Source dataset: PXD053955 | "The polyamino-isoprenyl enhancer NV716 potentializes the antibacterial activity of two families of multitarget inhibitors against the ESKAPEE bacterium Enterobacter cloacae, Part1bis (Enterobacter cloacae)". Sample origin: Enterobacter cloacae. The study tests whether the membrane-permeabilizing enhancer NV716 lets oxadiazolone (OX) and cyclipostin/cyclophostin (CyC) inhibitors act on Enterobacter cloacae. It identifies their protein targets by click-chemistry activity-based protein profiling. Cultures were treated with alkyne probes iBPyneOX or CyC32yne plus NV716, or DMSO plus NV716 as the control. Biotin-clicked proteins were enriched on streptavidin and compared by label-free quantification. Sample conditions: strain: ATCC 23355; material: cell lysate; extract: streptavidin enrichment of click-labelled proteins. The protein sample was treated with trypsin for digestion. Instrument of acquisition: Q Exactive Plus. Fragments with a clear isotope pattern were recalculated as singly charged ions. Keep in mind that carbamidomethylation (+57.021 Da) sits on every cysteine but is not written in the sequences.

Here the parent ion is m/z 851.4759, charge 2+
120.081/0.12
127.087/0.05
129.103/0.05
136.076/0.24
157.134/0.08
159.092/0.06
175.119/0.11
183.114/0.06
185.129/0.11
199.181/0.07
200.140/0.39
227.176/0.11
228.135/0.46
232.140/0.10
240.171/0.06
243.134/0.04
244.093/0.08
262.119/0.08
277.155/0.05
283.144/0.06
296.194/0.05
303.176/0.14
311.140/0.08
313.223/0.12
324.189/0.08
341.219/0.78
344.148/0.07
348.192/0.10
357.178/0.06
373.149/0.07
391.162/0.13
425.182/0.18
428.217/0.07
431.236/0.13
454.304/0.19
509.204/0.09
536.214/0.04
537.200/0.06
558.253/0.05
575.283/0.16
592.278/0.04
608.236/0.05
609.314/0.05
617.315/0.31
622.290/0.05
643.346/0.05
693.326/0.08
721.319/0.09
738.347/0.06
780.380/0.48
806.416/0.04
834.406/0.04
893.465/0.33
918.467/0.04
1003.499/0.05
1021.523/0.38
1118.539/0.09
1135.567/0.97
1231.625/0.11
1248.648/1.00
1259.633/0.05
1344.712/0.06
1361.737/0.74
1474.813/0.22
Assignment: NLLLLNQLYWQAGR, 0.99
Molecular formula: C79H124N22O20 | Monoisotopic mass: 1700.9362 Da | Precursor mass error: +0.6 ppm | Bonds covered: 12 of 13 | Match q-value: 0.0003 | Observed mass: 1700.937 Da | Residues the ladder does not order: N1-L2
Peak labels: 1248.648 y10+; 1135.567 y9+; 341.219 b3+; 1361.737 y11+; 780.380 y6+; 228.135 b2+; 200.140 a2+; 1021.523 y8+; 893.465 y7+; 617.315 y5+; 136.076 imm(Y); 1474.813 y12+; 454.304 b4+; 303.176 y3+; 431.236 y4+; 313.223 a3+; 175.119 y1+; 227.176 internal-LL; 1231.625 y10-NH3+; 232.140 y2+; 1118.539 y9-NH3+; 324.189 b3-NH3+; 199.181 internal-LL-CO; 1344.712 y11-NH3+; 159.092 imm(W); 277.155 internal-LY